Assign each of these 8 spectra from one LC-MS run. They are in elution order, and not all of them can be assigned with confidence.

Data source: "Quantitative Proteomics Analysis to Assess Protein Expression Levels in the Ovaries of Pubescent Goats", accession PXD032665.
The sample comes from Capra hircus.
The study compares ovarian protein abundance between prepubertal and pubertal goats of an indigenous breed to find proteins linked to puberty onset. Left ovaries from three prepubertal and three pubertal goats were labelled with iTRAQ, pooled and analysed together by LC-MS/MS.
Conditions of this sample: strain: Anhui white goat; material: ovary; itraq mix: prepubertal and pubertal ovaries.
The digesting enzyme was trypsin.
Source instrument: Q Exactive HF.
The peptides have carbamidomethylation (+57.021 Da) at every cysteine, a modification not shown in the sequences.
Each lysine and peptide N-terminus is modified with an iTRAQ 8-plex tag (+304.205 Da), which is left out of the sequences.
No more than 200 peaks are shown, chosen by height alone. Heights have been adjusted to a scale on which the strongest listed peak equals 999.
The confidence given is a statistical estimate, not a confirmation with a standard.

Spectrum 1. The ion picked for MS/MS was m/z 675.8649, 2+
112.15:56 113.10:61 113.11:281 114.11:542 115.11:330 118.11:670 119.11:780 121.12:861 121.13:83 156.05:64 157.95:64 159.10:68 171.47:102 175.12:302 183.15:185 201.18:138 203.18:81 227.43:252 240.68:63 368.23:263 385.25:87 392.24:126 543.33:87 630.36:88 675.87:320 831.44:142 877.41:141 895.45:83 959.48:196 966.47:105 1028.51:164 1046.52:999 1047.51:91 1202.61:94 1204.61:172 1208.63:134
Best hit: SQNSSSAPIR (prob. 0.95)
Chemical formula: C48[13C]7H95N18[15N]O20
Calculated mass: 1349.7206 Da
Intensity explained: 77%
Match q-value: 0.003
Fragment matches: 175.12 -> y1 +R, 385.25 -> y3 +PI, 543.33 -> y5 +SA, 630.36 -> y6 +S, 831.44 -> y8 +NS, 959.48 -> y9 +Q, 392.24 -> b1 +S, 895.45 -> b6, 966.47 -> b7 +A, 368.23 -> y3-NH3, 877.41 -> b6-H2O, 1046.52 -> b8-NH3, 675.87 -> precursor²⁺, 113.11 -> reporter, 114.11 -> reporter, 115.11 -> reporter, 118.11 -> reporter, 119.11 -> reporter, 121.12 -> reporter

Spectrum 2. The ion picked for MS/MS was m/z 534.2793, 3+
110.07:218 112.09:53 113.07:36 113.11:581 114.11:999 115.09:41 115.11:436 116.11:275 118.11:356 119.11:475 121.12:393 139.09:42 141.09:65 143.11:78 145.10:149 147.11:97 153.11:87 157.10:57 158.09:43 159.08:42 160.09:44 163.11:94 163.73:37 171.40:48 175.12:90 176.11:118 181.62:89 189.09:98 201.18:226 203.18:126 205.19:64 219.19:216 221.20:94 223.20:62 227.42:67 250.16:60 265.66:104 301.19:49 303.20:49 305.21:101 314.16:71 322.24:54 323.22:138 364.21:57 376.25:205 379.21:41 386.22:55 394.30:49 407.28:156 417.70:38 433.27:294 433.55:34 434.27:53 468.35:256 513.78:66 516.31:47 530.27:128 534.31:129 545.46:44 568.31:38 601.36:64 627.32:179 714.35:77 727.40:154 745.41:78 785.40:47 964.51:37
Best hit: AGPAGSAASPGSGPGR (prob. 0.99)
Chemical formula: C59[13C]7H109N22[15N]O23
Calculated mass: 1599.8272 Da
Intensity explained: 58%
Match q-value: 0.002
Fragment matches: 175.12 -> y1 +R, 386.22 -> y4 +GPG, 530.27 -> y6 +GS, 627.32 -> y7 +P, 314.16 -> y7²⁺, 714.35 -> y8 +S, 785.40 -> y9 +A, 376.25 -> b1 +A, 433.27 -> b2 +G, 601.36 -> b4 +PA, 745.41 -> b6 +GS, 158.09 -> y1-NH3, 727.40 -> b6-H2O, 112.09 -> imm. R-NH3, 305.21 -> whole tag, 113.11 -> reporter, 114.11 -> reporter, 115.11 -> reporter, 116.11 -> reporter, 118.11 -> reporter, 119.11 -> reporter, 121.12 -> reporter, 434.27 -> b2 13C

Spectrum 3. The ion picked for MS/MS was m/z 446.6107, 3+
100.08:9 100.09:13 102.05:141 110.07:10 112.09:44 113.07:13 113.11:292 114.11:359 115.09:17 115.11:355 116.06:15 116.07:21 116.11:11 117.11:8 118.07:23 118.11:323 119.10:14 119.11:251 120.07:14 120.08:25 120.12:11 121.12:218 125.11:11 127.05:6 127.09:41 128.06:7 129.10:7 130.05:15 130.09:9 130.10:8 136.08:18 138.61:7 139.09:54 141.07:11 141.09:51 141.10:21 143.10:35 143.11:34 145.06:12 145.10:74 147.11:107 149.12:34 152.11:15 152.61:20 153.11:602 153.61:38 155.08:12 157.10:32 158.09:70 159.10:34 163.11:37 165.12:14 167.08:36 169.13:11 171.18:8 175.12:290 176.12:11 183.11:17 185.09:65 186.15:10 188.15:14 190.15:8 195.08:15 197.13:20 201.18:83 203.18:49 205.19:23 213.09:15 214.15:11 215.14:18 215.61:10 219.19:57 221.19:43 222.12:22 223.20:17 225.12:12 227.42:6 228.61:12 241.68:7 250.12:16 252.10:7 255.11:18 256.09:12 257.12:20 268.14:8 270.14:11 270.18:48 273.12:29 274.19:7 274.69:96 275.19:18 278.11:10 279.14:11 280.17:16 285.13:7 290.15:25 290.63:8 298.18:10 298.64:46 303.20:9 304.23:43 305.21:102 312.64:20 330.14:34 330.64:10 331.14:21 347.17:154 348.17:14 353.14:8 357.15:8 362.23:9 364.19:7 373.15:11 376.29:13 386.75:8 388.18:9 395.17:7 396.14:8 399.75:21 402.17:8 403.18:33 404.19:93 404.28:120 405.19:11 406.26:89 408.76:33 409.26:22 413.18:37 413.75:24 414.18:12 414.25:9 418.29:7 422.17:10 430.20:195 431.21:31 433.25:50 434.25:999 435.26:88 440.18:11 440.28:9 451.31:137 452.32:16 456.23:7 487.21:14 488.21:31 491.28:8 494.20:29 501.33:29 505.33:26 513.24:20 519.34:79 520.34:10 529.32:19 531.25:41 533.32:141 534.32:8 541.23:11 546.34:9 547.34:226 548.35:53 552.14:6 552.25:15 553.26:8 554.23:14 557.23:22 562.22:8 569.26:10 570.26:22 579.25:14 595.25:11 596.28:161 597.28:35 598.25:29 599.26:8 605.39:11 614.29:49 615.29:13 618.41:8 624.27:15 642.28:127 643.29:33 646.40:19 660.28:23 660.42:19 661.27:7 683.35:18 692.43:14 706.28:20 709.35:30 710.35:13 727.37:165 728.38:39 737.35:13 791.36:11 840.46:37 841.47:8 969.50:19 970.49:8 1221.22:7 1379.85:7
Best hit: VELSGPK (prob. 0.50)
Fragment matches: 451.31 -> y1 +K, 274.69 -> y2²⁺ +P, 605.39 -> y3 +G, 303.20 -> y3²⁺, 692.43 -> y4 +S, 404.28 -> b1 +V, 533.32 -> b2 +E, 646.40 -> b3 +L, 376.29 -> a1, 505.33 -> a2, 618.41 -> a3, 102.05 -> imm. E, 305.21 -> whole tag, 113.11 -> reporter, 114.11 -> reporter, 115.11 -> reporter, 116.11 -> reporter, 117.11 -> reporter, 118.11 -> reporter, 119.10 -> reporter, 119.11 -> reporter, 120.12 -> reporter, 121.12 -> reporter, 275.19 -> y2²⁺ 13C, 452.32 -> y1 13C, 534.32 -> b2 13C

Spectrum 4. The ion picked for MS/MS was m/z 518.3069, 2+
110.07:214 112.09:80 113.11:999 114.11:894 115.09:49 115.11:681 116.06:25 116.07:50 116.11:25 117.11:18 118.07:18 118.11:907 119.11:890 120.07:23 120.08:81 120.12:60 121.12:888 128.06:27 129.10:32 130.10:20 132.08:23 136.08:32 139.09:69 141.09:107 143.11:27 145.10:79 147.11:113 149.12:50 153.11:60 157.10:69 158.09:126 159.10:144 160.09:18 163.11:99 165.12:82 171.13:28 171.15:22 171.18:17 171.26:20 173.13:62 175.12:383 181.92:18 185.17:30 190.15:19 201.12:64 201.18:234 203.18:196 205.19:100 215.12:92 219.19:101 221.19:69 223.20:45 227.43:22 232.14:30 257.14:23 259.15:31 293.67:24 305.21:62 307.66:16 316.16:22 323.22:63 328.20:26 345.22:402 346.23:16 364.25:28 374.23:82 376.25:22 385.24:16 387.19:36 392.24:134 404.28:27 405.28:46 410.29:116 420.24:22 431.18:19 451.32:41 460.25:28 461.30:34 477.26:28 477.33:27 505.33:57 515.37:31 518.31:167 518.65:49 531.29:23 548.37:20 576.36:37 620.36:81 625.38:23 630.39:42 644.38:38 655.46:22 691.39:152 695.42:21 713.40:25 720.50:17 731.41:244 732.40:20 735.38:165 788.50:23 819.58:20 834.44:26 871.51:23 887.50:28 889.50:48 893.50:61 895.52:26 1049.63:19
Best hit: SLADLGR (prob. 0.85)
Chemical formula: C37[13C]7H78N13[15N]O14
Calculated mass: 1034.6027 Da
Intensity explained: 63%
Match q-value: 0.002
Fragment matches: 175.12 -> y1 +R, 232.14 -> y2 +G, 345.22 -> y3 +L, 460.25 -> y4 +D, 531.29 -> y5 +A, 644.38 -> y6 +L, 392.24 -> b1 +S, 505.33 -> b2 +L, 576.36 -> b3 +A, 691.39 -> b4 +D, 158.09 -> y1-NH3, 215.12 -> y2-NH3, 328.20 -> y3-NH3, 257.14 -> y5-H2O²⁺, 364.25 -> a1, 477.33 -> a2, 548.37 -> a3, 518.31 -> precursor²⁺, 112.09 -> imm. R-NH3, 305.21 -> whole tag, 113.11 -> reporter, 114.11 -> reporter, 115.11 -> reporter, 116.11 -> reporter, 117.11 -> reporter, 118.11 -> reporter, 119.11 -> reporter, 120.12 -> reporter, 121.12 -> reporter, 346.23 -> y3 13C
Probably mixed in: SLDDVIKR (3+), giving 620.36 -> b3, 720.50 -> y3, 735.38 -> b4, 1049.63 -> y6

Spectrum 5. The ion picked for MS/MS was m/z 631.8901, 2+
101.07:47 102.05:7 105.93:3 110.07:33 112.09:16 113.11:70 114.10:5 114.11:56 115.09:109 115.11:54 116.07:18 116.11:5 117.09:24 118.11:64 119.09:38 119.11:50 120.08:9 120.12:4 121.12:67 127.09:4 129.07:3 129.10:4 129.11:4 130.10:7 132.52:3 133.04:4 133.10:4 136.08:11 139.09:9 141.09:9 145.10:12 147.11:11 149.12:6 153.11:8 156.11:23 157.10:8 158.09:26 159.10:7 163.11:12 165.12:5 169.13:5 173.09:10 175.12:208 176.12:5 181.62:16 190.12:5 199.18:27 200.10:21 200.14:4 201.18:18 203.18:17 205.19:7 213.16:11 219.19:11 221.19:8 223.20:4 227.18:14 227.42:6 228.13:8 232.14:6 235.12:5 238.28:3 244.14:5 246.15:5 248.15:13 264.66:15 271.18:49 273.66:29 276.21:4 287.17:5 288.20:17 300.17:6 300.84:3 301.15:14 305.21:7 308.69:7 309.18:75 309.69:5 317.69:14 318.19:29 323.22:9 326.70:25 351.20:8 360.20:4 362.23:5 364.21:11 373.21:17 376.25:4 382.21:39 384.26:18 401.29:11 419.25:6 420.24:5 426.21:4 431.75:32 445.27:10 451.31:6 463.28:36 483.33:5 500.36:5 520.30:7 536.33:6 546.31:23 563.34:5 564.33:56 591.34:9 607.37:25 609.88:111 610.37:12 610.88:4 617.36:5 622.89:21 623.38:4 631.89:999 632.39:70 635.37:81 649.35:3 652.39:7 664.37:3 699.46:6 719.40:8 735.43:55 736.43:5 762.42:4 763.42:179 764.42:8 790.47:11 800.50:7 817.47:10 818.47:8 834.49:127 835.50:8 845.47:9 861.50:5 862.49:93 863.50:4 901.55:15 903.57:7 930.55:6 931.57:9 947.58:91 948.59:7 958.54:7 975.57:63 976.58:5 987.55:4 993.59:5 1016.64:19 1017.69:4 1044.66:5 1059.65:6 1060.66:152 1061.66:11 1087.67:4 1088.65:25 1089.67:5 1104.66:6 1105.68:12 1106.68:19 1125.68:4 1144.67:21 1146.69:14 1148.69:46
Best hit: GTTQAVIIR (prob. 0.40) / GTTQVAIIR (prob. 0.30)
The peaks leave doubt about the order of one residue pair.
Fragment matches, assuming the first: 175.12 -> y1 +R, 288.20 -> y2 +I, 401.29 -> y3 +I, 500.36 -> y4 +V, 699.46 -> y6 +QA, 800.50 -> y7 +T, 901.55 -> y8 +T, 362.23 -> b1 +G, 463.28 -> b2 +T, 564.33 -> b3 +T, 763.42 -> b5 +QA, 862.49 -> b6 +V, 975.57 -> b7 +I, 1088.65 -> b8 +I, 158.09 -> y1-NH3, 271.18 -> y2-NH3, 384.26 -> y3-NH3, 483.33 -> y4-NH3, 445.27 -> b2-H2O, 546.31 -> b3-H2O, 845.47 -> b6-NH3, 958.54 -> b7-NH3, 536.33 -> a3, 735.43 -> a5, 834.49 -> a6, 947.58 -> a7, 1060.66 -> a8, 622.89 -> precursor-H2O²⁺, 623.38 -> precursor-NH3²⁺, 631.89 -> precursor²⁺, 301.15 -> internal-TQA, 101.07 -> imm. Q, 112.09 -> imm. R-NH3, 129.11 -> imm. R, 113.11 -> reporter, 114.10 -> reporter, 114.11 -> reporter, 115.11 -> reporter, 116.11 -> reporter, 118.11 -> reporter, 119.11 -> reporter, 120.12 -> reporter, 121.12 -> reporter, 176.12 -> y1 13C, 632.39 -> precursor²⁺ 13C, 736.43 -> a5 13C, 835.50 -> a6 13C, 863.50 -> b6 13C, 948.59 -> a7 13C, 976.58 -> b7 13C, 1061.66 -> a8 13C

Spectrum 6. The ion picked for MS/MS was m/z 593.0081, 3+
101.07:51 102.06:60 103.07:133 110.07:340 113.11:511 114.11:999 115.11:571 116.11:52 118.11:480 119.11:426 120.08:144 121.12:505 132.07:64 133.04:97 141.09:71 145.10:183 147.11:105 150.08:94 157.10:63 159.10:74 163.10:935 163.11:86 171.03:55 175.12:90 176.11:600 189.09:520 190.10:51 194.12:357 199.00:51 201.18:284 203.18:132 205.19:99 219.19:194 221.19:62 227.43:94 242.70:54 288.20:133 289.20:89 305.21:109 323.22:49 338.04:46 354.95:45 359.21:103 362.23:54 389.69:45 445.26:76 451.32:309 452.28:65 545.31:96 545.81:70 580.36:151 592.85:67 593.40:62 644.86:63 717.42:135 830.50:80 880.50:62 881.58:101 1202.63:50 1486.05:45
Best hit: unidentified

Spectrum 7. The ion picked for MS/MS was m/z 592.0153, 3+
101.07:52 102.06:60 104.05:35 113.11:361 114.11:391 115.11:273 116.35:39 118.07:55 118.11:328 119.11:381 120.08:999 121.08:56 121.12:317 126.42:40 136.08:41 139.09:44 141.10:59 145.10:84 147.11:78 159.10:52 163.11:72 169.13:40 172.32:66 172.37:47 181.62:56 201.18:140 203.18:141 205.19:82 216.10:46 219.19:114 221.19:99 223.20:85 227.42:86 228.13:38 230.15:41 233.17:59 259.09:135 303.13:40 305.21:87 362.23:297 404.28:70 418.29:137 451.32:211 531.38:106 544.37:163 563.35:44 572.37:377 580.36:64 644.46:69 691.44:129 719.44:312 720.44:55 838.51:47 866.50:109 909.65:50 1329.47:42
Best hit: GPIFFINTEK (prob. 0.90)
Chemical formula: C70[13C]14H132N18[15N]2O21
Calculated mass: 1773.0286 Da
Intensity explained: 53%
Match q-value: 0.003
Fragment matches: 451.32 -> y1 +K, 580.36 -> y2 +E, 362.23 -> b1 +G, 572.37 -> b3 +PI, 719.44 -> b4 +F, 866.50 -> b5 +F, 544.37 -> a3, 691.44 -> a4, 838.51 -> a5, 102.06 -> imm. E, 305.21 -> whole tag, 113.11 -> reporter, 114.11 -> reporter, 115.11 -> reporter, 118.11 -> reporter, 119.11 -> reporter, 121.12 -> reporter, 720.44 -> b4 13C

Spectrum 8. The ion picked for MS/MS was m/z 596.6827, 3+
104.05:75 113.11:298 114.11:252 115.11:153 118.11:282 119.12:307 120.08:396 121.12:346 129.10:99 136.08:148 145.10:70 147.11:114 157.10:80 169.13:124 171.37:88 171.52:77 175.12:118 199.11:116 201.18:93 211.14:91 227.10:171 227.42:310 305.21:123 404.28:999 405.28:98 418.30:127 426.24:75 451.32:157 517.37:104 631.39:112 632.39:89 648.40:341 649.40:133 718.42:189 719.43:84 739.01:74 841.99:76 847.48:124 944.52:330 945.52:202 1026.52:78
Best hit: VPFPVPESPLVFR (prob. 0.95)
Chemical formula: C80[13C]7H134N19[15N]O20
Calculated mass: 1787.0288 Da
Intensity explained: 67%
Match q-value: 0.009
Fragment matches: 175.12 -> y1 +R, 631.39 -> y5, 718.42 -> y6 +S, 847.48 -> y7 +E, 944.52 -> y8 +P, 404.28 -> b1 +V, 648.40 -> b3 +PF, 199.11 -> internal-PE-CO, 211.14 -> internal-PL, 227.10 -> internal-PE, 305.21 -> whole tag, 113.11 -> reporter, 114.11 -> reporter, 115.11 -> reporter, 118.11 -> reporter, 119.12 -> reporter, 121.12 -> reporter, 405.28 -> b1 13C, 632.39 -> y5 13C, 649.40 -> b3 13C, 945.52 -> y8 13C